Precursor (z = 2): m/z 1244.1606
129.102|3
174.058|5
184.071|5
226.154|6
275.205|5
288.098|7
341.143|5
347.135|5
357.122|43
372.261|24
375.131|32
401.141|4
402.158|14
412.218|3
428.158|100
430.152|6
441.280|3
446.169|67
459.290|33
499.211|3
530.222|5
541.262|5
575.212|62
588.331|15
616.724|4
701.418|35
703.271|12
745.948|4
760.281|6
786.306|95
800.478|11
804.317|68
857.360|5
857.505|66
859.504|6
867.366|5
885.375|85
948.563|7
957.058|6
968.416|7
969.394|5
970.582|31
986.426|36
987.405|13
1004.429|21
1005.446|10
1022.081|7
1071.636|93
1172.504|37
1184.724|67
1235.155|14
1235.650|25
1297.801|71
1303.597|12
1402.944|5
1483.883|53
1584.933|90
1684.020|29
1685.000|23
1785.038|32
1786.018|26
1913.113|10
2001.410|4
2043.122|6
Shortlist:
#1 [Acetyl]-MNSAEQTVTWLITLGVLESPKK 99%
PTMs: acetylation on the N-terminus | Elemental formula: C111H183N27O35S | Calculated monoisotopic mass: 2486.3091 Da | Mass error: -1.0 ppm | Bond coverage: 20 of 21 | From protein: Rho guanine nucleotide exchange factor 7 (ARHGEF7, Q14155) | Taxon: Homo sapiens | Observed mass: 2486.307 Da
Assigned peaks: 428.158: b(4)-H2O; 786.306: b(7)-H2O; 1071.636: y(10); 1584.933: y(14); 885.375: b(8)-H2O; 1297.801: y(12); 804.317: b(7); 1184.724: y(11); 446.169: b(4); 857.505: y(8); 575.212: b(5); 1483.883: y(13); 357.122: b(3)-H2O; 1172.504: b(10)-H2O; 986.426: b(9)-H2O; 701.418: y(6); 459.290: y(4); 1785.038: y(16); 375.131: b(3); 970.582: y(9); 1684.020: y(15); 1235.650: prec-NH3(2+); 372.261: y(3); 1004.429: b(9); 588.331: y(5); 1235.155: prec-H2O(2+); 402.158: internal-NSAE; 987.405: b(9)-NH3; 703.271: b(6); 1303.597: b(11); 800.478: y(7); 1913.113: y(17); 288.098: b(2); 957.058: y(17)(2+); 226.154: internal-PK; 275.205: y(2); 174.058: b(1); 347.135: a(3); 441.280: y(4)-H2O; 129.102: y(1)-H2O

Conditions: The sample derives from Homo sapiens. Proteins were subjected to digestion with trypsin. Ion dissociation was performed by HCD.